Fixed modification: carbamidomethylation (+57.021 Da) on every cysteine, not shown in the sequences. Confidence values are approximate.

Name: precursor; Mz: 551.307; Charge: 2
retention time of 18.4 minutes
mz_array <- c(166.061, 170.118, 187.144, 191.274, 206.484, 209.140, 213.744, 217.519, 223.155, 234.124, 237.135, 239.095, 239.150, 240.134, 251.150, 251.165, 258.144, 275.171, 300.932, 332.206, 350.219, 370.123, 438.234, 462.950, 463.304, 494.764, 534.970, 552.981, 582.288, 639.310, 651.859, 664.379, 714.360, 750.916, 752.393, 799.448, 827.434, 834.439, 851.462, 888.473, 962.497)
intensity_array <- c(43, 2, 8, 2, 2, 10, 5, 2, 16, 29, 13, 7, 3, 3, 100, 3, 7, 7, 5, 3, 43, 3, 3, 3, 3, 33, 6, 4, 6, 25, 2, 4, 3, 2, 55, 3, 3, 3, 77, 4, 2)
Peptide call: IHVLGSGYQK
How sure: almost certain, 99%
Molecular formula: C50H80N14O14
Matched intensity: 74%
Bond coverage: 7 of 9
Assignments: {"209.140": "int HV-CO", "223.155": "a2", "237.135": "int HV", "251.150": "b2", "258.144": "y2-NH3", "275.171": "y2", "332.206": "b3-H2O", "350.219": "b3", "438.234": "y3", "463.304": "b4", "494.764": "y9++", "582.288": "y5", "639.310": "y6", "664.379": "b7", "752.393": "y7", "799.448": "a8", "827.434": "b8", "834.439": "y8-NH3", "851.462": "y8"}

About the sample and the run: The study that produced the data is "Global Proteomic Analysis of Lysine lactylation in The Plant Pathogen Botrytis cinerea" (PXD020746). Experimental condition: organism: Botrytis cinerea; strain: B05.10; material: mycelium; genotype: wild type; medium: YEPD; extract: anti-lactyllysine enriched tryptic peptides. Proteins were digested with trypsin. Spectra were recorded on Q Exactive HF using HCD fragmentation.